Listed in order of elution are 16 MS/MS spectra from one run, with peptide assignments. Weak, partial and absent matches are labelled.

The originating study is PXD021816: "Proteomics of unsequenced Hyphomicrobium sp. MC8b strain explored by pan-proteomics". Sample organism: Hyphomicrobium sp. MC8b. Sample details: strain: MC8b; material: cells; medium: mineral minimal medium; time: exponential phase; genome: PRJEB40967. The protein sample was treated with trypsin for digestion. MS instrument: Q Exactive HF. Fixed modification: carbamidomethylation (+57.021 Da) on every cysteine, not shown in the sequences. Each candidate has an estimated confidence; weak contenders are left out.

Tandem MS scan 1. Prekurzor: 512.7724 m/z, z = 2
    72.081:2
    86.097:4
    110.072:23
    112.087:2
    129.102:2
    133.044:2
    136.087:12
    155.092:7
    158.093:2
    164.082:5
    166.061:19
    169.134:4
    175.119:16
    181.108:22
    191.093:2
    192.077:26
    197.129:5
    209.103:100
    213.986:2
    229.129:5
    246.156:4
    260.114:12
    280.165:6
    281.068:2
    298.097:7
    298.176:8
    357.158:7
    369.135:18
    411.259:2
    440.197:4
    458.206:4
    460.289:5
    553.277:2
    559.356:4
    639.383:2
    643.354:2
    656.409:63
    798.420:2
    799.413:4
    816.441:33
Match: no confident match
Observed mass: 1023.530 Da

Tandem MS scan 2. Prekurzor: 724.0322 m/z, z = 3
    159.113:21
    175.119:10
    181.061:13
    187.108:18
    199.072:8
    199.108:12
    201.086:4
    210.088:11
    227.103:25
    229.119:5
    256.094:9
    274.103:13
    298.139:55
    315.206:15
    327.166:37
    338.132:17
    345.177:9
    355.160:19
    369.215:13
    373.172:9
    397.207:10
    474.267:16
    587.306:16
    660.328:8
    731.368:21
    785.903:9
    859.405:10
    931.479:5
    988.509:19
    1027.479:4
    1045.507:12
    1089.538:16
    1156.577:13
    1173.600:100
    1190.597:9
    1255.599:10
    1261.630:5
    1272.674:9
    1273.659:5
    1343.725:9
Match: ESGVVEPEAVPNSQRFEPGK[Methyl] (prob. 0.10); else ESGVVEPEAVPNSQRFE[Methyl]PGK (prob. 0.10); else ESGVVEPEAVPNSQR[Methyl]FEPGK (prob. 0.05)
Localization is not certain.
Observed mass: 2169.075 Da
Peak annotations (first sequence):
    159.113:21 ?
    175.119:10 ?
    181.061:13 ?
    187.108:18 ?
    199.072:8 b2-H2O+
    199.108:12 ?
    201.086:4 ?
    210.088:11 ?
    227.103:25 ?
    229.119:5 ?
    256.094:9 b3-H2O+
    274.103:13 b3+
    298.139:55 PEA internal
    315.206:15 y3+
    327.166:37 ?
    338.132:17 ?
    345.177:9 a4+
    355.160:19 b4-H2O+
    369.215:13 ?
    373.172:9 b4+
    397.207:10 PEAV internal
    474.267:16 ?
    587.306:16 y10++
    660.328:8 ?
    731.368:21 ?
    785.903:9 ?
    859.405:10 ?
    931.479:5 ?
    988.509:19 ?
    1027.479:4 ?
    1045.507:12 ?
    1089.538:16 ?
    1156.577:13 y10-NH3+
    1173.600:100 y10+
    1190.597:9 ?
    1255.599:10 ?
    1261.630:5 ?
    1272.674:9 y11+
    1273.659:5 ?
    1343.725:9 y12+

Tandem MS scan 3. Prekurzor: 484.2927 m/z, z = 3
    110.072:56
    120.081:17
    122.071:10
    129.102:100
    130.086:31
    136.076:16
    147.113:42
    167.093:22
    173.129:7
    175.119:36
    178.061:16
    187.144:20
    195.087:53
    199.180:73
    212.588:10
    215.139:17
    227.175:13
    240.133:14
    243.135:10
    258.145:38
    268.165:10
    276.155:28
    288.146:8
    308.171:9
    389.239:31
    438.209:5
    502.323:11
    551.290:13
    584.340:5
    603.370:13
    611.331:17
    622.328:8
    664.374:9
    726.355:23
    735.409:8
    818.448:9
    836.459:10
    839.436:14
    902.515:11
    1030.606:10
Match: no confident match
Observed mass: 1449.856 Da

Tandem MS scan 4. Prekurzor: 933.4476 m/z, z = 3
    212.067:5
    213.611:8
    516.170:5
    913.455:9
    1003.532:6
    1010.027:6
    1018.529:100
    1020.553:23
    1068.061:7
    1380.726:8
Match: NNDGDM[Oxidation]VPIGSVATFQDTTGAYRVPR with an M+1 precursor (prob. 0.60)
Observed mass: 2797.321 Da (M+1 peak)
Peak annotations:
    212.067:5 b2-NH3+
    213.611:8 ?
    516.170:5 b5+
    913.455:9 y17++
    1003.532:6 y9-NH3+
    1010.027:6 y19-NH3++
    1018.529:100 y19++
    1020.553:23 y9+
    1068.061:7 y20++
    1380.726:8 ?

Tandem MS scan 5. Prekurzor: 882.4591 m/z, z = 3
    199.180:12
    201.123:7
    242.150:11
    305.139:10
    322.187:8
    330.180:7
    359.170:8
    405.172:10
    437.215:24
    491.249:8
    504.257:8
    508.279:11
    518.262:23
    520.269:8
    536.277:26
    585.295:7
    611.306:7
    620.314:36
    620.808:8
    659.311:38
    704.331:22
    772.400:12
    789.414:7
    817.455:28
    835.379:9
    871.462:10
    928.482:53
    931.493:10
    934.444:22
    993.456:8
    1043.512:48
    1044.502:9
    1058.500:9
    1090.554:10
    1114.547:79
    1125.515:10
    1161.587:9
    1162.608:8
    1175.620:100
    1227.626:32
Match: EAVHVPPTHAAEMVPFNPLVGEFR with an M+1 precursor (prob. 0.90)
Calculated monoisotopic mass: 2643.3268 Da
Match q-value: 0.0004
Observed mass: 2644.355 Da (M+1 peak)
Peak annotations:
    199.180:12 ?
    201.123:7 ?
    242.150:11 ?
    305.139:10 ?
    322.187:8 y2+
    330.180:7 ?
    359.170:8 PFN internal
    405.172:10 ?
    437.215:24 b4+
    491.249:8 ?
    504.257:8 PPTHA internal
    508.279:11 ?
    518.262:23 ?
    520.269:8 b10++
    536.277:26 b5+
    585.295:7 ?
    611.306:7 b12-H2O++
    620.314:36 b12++
    620.808:8 ?
    659.311:38 ?
    704.331:22 ?
    772.400:12 ?
    789.414:7 ?
    817.455:28 y7+
    835.379:9 ?
    871.462:10 ?
    928.482:53 ?
    931.493:10 y8+
    934.444:22 ?
    993.456:8 ?
    1043.512:48 ?
    1044.502:9 ?
    1058.500:9 ?
    1090.554:10 ?
    1114.547:79 ?
    1125.515:10 ?
    1161.587:9 ?
    1162.608:8 ?
    1175.620:100 y10+
    1227.626:32 ?

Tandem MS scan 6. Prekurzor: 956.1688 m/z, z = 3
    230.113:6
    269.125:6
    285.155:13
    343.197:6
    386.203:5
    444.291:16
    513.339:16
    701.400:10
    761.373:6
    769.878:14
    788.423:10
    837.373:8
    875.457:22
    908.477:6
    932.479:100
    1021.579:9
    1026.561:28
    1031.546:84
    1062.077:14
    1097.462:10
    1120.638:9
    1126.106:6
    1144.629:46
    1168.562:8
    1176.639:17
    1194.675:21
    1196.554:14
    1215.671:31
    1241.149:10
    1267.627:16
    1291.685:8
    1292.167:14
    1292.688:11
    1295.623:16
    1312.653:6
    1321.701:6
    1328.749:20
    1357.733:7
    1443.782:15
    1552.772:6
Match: not identified
Observed mass: 2865.485 Da

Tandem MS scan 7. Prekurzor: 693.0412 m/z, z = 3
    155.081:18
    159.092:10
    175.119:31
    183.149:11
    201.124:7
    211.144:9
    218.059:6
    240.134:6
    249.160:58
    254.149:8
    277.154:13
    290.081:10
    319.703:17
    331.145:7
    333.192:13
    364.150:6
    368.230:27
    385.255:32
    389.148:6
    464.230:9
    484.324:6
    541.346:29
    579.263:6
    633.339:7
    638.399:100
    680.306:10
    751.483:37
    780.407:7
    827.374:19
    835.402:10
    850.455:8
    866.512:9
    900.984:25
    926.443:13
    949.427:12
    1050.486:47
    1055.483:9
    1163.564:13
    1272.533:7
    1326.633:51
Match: no peptide assigned
Observed mass: 2076.102 Da

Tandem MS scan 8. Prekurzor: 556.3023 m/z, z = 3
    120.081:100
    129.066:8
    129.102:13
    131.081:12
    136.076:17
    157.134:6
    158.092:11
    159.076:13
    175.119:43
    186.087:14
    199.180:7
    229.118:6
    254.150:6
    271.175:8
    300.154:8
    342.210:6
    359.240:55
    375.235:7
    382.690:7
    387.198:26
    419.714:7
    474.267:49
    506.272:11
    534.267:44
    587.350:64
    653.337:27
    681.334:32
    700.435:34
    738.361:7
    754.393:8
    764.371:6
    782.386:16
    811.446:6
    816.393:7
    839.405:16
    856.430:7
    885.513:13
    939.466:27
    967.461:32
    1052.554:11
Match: RSE[Methyl]FFTGQLLDALR (prob. 0.30); else RSE[Methyl]FFTGQLLDAIR (prob. 0.30); else R[Methyl]SEFFTGQLLDALR (prob. 0.25)
Observed mass: 1665.885 Da
Peak annotations (first sequence):
    120.081:100 Imm-F
    129.066:8 ?
    129.102:13 ?
    131.081:12 TG-CO internal
    136.076:17 ?
    157.134:6 ?
    158.092:11 y1-NH3+
    159.076:13 TG internal
    175.119:43 y1+
    186.087:14 GQ internal
    199.180:7 ?
    229.118:6 LD internal
    254.150:6 ?
    271.175:8 y2-NH3+
    300.154:8 LDA internal
    342.210:6 y3-NH3+
    359.240:55 y3+
    375.235:7 ?
    382.690:7 b6-H2O++
    387.198:26 b3+
    419.714:7 ?
    474.267:49 y4+
    506.272:11 a4+
    534.267:44 b4+
    587.350:64 y5+
    653.337:27 a5+
    681.334:32 b5+
    700.435:34 y6+
    738.361:7 ?
    754.393:8 a6+
    764.371:6 b6-H2O+
    782.386:16 b6+
    811.446:6 ?
    816.393:7 ?
    839.405:16 b7+
    856.430:7 ?
    885.513:13 y8+
    939.466:27 a8+
    967.461:32 b8+
    1052.554:11 ?

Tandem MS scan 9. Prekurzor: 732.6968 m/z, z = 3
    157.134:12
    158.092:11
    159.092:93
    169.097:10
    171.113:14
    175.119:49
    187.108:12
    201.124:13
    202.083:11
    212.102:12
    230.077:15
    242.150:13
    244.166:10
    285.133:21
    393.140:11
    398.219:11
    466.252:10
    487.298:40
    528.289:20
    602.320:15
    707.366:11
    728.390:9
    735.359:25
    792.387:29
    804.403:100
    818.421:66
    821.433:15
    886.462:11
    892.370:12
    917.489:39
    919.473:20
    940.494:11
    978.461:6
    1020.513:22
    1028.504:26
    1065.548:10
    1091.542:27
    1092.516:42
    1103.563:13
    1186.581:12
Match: RFM[Oxidation]GAGVGWNWIAMDQAIR with an M+1 precursor (prob. 0.99)
Calculated monoisotopic mass: 2194.0564 Da
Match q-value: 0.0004
Protein: 3-oxoacyl-[acyl-carrier-protein] synthase 1 (SAMN04488557_3439, A0A1I7NTR8)
Location: 66-84
Observed mass: 2195.069 Da (M+1 peak)
Peak annotations:
    157.134:12 ?
    158.092:11 y1-NH3+
    159.092:93 Imm-W
    169.097:10 ?
    171.113:14 ?
    175.119:49 y1+
    187.108:12 ?
    201.124:13 ?
    202.083:11 ?
    212.102:12 ?
    230.077:15 ?
    242.150:13 ?
    244.166:10 ?
    285.133:21 ?
    393.140:11 ?
    398.219:11 ?
    466.252:10 ?
    487.298:40 y4+
    528.289:20 ?
    602.320:15 y5+
    707.366:11 a7+
    728.390:9 ?
    735.359:25 b7+
    792.387:29 b8+
    804.403:100 y7+
    818.421:66 ?
    821.433:15 ?
    886.462:11 ?
    892.370:12 ?
    917.489:39 y8+
    919.473:20 ?
    940.494:11 ?
    978.461:6 b9+
    1020.513:22 ?
    1028.504:26 b10-CH4SO+
    1065.548:10 ?
    1091.542:27 ?
    1092.516:42 b10+
    1103.563:13 y9+
    1186.581:12 ?

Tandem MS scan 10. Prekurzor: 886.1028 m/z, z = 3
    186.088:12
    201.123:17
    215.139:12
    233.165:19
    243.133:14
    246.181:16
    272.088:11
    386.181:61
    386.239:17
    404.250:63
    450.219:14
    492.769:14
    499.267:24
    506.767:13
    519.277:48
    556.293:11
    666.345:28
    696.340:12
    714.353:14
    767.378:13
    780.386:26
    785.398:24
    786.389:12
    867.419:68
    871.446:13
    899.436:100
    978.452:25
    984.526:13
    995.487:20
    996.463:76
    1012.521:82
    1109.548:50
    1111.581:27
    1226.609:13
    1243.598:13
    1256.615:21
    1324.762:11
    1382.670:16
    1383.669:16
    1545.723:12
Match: TFHIGGTANLVDSSFIESNFN[Deamidated]GTVK (prob. 0.99)
Calculated monoisotopic mass: 2655.2817 Da
Observed mass: 2655.287 Da
Peak annotations:
    186.088:12 AN internal
    201.123:17 TV internal
    215.139:12 IE-CO internal
    233.165:19 ?
    243.133:14 IE internal
    246.181:16 y2+
    272.088:11 ?
    386.181:61 b3+
    386.239:17 y4-H2O+
    404.250:63 y4+
    450.219:14 b9++
    492.769:14 ?
    499.267:24 b4+
    506.767:13 b10++
    519.277:48 y5+
    556.293:11 b5+
    666.345:28 y6+
    696.340:12 b7-H2O+
    714.353:14 b7+
    767.378:13 b8-H2O+
    780.386:26 y7+
    785.398:24 b8+
    786.389:12 ?
    867.419:68 y8+
    871.446:13 a9+
    899.436:100 b9+
    978.452:25 y9-H2O+
    984.526:13 a10+
    995.487:20 b10-NH3+
    996.463:76 y9+
    1012.521:82 b10+
    1109.548:50 y10+
    1111.581:27 b11+
    1226.609:13 b12+
    1243.598:13 ?
    1256.615:21 y11+
    1324.762:11 ?
    1382.670:16 b14-H2O+
    1383.669:16 b14-NH3+
    1545.723:12 y14+

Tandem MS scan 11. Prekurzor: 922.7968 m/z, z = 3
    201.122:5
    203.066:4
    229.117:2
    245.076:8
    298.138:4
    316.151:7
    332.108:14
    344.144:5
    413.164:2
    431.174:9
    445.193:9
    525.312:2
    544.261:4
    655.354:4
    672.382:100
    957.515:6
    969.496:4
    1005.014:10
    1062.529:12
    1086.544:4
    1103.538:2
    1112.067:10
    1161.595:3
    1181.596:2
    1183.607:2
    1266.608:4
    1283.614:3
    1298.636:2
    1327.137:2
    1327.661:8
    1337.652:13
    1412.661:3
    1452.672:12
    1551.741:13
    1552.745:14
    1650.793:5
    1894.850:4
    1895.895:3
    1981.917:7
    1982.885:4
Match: unassigned
Observed mass: 2765.369 Da

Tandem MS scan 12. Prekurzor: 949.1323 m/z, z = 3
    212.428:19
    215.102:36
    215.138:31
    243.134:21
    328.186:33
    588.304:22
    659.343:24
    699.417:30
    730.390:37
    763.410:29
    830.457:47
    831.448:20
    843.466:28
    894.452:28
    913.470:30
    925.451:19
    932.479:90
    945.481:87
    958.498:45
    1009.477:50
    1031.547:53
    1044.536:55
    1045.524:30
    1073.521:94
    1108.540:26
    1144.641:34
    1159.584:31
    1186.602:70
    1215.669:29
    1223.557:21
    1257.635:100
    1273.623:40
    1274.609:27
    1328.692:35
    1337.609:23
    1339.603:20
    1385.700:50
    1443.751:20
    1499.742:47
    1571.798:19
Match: LKDAQNTAAMLTTFNDVDMSAVM[Oxidation]ALR with an M+2 precursor (prob. 0.85)
Calculated monoisotopic mass: 2842.3663 Da
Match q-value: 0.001
Protein: Dihydrolipoyllysine-residue succinyltransferase component of 2-oxoglutarate dehydrogenase complex (SAMN04488557_3218, A0A1I7NSC6)
Location: 221-246
Observed mass: 2844.375 Da (M+2 peak)
Peak annotations:
    212.428:19 ?
    215.102:36 ?
    215.138:31 ?
    243.134:21 ?
    328.186:33 ?
    588.304:22 ?
    659.343:24 y6-NH3+
    699.417:30 y7-CH4SO+
    730.390:37 ?
    763.410:29 y7+
    830.457:47 y8-CH4SO+
    831.448:20 ?
    843.466:28 ?
    894.452:28 y8+
    913.470:30 b9+
    925.451:19 ?
    932.479:90 ?
    945.481:87 y9-CH4SO+
    958.498:45 ?
    1009.477:50 y9+
    1031.547:53 ?
    1044.536:55 ?
    1045.524:30 ?
    1073.521:94 ?
    1108.540:26 y10+
    1144.641:34 ?
    1159.584:31 ?
    1186.602:70 ?
    1215.669:29 ?
    1223.557:21 y11+
    1257.635:100 ?
    1273.623:40 y12-CH4SO+
    1274.609:27 ?
    1328.692:35 ?
    1337.609:23 y12+
    1339.603:20 ?
    1385.700:50 ?
    1443.751:20 ?
    1499.742:47 ?
    1571.798:19 ?

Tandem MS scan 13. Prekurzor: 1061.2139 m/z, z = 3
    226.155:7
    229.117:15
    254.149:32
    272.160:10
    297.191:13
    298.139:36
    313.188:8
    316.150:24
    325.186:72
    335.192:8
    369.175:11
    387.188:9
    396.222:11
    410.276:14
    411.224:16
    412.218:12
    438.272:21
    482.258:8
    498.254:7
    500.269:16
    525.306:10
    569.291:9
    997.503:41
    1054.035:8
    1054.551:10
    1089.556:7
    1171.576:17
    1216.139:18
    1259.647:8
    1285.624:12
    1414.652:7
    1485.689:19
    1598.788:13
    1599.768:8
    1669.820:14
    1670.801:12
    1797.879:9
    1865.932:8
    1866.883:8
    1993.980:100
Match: DLSLAYSP[Oxidation]GVAIPVLAIAENPRDAYAYTSK (prob. 0.20); else DLSLAYSPGVAIP[Oxidation]VLAIAENPRDAYAYTSK (prob. 0.20)
Localization is not certain.
Observed mass: 3180.620 Da
Peak annotations (first sequence):
    226.155:7 ?
    229.117:15 b2+
    254.149:32 SLA-H2O internal
    272.160:10 SLA internal
    297.191:13 ?
    298.139:36 b3-H2O+
    313.188:8 ?
    316.150:24 b3+
    325.186:72 ?
    335.192:8 y3+
    369.175:11 ?
    387.188:9 ?
    396.222:11 ?
    410.276:14 ?
    411.224:16 b4-H2O+
    412.218:12 ?
    438.272:21 ?
    482.258:8 b5-H2O+
    498.254:7 y4+
    500.269:16 b5+
    525.306:10 ?
    569.291:9 y5+
    997.503:41 ?
    1054.035:8 ?
    1054.551:10 ?
    1089.556:7 ?
    1171.576:17 y10+
    1216.139:18 ?
    1259.647:8 ?
    1285.624:12 y11+
    1414.652:7 y12+
    1485.689:19 y13+
    1598.788:13 y14+
    1599.768:8 ?
    1669.820:14 y15+
    1670.801:12 ?
    1797.879:9 ?
    1865.932:8 ?
    1866.883:8 ?
    1993.980:100 ?

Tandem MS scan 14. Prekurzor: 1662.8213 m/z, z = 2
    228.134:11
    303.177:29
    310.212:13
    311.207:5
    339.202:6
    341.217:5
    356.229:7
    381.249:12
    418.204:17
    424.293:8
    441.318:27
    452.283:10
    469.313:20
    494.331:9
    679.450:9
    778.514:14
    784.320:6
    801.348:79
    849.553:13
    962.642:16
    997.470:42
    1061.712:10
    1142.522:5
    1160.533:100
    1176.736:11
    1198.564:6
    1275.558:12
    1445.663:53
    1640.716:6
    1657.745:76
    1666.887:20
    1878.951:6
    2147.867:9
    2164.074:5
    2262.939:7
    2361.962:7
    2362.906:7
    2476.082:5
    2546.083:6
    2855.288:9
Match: KLNIPIVAIVDTNCDPDGIDYPVPGNDDAGR with an M+1 precursor (prob. 0.99)
Calculated monoisotopic mass: 3322.6140 Da
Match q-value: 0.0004
Protein: Small ribosomal subunit protein uS2 (rpsB, N0B5J7)
Location: 178-208
Observed mass: 3323.628 Da (M+1 peak)
Peak annotations:
    228.134:11 LN internal
    303.177:29 y3+
    310.212:13 PIV internal
    311.207:5 ?
    339.202:6 b3-NH3+
    341.217:5 LNI internal
    356.229:7 b3+
    381.249:12 PIVA internal
    418.204:17 y4+
    424.293:8 ?
    441.318:27 a4+
    452.283:10 b4-NH3+
    469.313:20 b4+
    494.331:9 PIVAI internal
    679.450:9 b6+
    778.514:14 b7+
    784.320:6 y8-NH3+
    801.348:79 y8+
    849.553:13 b8+
    962.642:16 b9+
    997.470:42 y10+
    1061.712:10 b10+
    1142.522:5 y11-H2O+
    1160.533:100 y11+
    1176.736:11 b11+
    1198.564:6 ?
    1275.558:12 y12+
    1445.663:53 y14+
    1640.716:6 y16-NH3+
    1657.745:76 y16+
    1666.887:20 b15+
    1878.951:6 b17+
    2147.867:9 y20+
    2164.074:5 b20+
    2262.939:7 y21+
    2361.962:7 y22+
    2362.906:7 ?
    2476.082:5 ?
    2546.083:6 y24+
    2855.288:9 y27+

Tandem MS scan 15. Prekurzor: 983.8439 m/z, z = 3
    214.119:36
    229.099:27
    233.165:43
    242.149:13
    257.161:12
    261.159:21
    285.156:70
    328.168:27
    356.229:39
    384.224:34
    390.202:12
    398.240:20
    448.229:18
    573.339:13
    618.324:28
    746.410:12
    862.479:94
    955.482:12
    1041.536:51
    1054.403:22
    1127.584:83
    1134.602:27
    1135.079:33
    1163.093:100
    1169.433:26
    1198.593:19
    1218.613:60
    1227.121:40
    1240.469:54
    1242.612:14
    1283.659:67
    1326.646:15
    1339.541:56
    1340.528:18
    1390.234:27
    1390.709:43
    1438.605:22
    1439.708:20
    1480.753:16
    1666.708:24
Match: AIGGTIQGWGGQDVRLLDAFFKGGETVR with an M+1 precursor (prob. 0.40); else AIGGTIQ[Deamidated]GWGGQDVRLLDAFFKGGETVR (prob. 0.10); else AIGGTIQGWGGQ[Deamidated]DVRLLDAFFKGGETVR (prob. 0.05)
The 1 Da shift has two readings: isotope or deamidation.
Observed mass: 2948.510 Da (M+1 peak)
Peak annotations (first sequence):
    214.119:36 ?
    229.099:27 ?
    233.165:43 ?
    242.149:13 b3+
    257.161:12 y2-NH3+
    261.159:21 ?
    285.156:70 ?
    328.168:27 ?
    356.229:39 ?
    384.224:34 ?
    390.202:12 ?
    398.240:20 ?
    448.229:18 ?
    573.339:13 ?
    618.324:28 y6+
    746.410:12 y7+
    862.479:94 ?
    955.482:12 ?
    1041.536:51 ?
    1054.403:22 ?
    1127.584:83 ?
    1134.602:27 ?
    1135.079:33 ?
    1163.093:100 ?
    1169.433:26 ?
    1198.593:19 ?
    1218.613:60 y22++
    1227.121:40 ?
    1240.469:54 ?
    1242.612:14 ?
    1283.659:67 ?
    1326.646:15 ?
    1339.541:56 ?
    1340.528:18 ?
    1390.234:27 ?
    1390.709:43 ?
    1438.605:22 ?
    1439.708:20 ?
    1480.753:16 ?
    1666.708:24 ?

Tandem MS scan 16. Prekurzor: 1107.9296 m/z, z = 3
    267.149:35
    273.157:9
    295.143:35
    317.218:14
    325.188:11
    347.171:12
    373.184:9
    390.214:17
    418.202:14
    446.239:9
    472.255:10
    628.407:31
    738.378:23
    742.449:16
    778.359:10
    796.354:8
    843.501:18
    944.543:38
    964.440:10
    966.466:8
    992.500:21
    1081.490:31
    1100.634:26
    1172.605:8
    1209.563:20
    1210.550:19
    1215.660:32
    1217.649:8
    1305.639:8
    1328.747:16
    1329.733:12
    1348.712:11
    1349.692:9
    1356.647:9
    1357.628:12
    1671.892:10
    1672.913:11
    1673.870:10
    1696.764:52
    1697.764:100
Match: FFVDTADVAEIKELAATGLLDGVTTNPTLVAK with an M+2 precursor (prob. 0.90)
Calculated monoisotopic mass: 3318.7599 Da
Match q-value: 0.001
Protein: Probable transaldolase (tal, N0BBE3)
Location: 3-34
Observed mass: 3320.767 Da (M+2 peak)
Peak annotations:
    267.149:35 a2+
    273.157:9 ?
    295.143:35 b2+
    317.218:14 y3+
    325.188:11 ?
    347.171:12 ?
    373.184:9 ?
    390.214:17 ?
    418.202:14 ?
    446.239:9 ?
    472.255:10 ?
    628.407:31 y6+
    738.378:23 ?
    742.449:16 y7+
    778.359:10 ?
    796.354:8 b7+
    843.501:18 y8+
    944.543:38 y9+
    964.440:10 ?
    966.466:8 b9+
    992.500:21 ?
    1081.490:31 ?
    1100.634:26 y11+
    1172.605:8 ?
    1209.563:20 ?
    1210.550:19 ?
    1215.660:32 y12+
    1217.649:8 ?
    1305.639:8 ?
    1328.747:16 y13+
    1329.733:12 ?
    1348.712:11 ?
    1349.692:9 ?
    1356.647:9 ?
    1357.628:12 ?
    1671.892:10 ?
    1672.913:11 ?
    1673.870:10 ?
    1696.764:52 ?
    1697.764:100 ?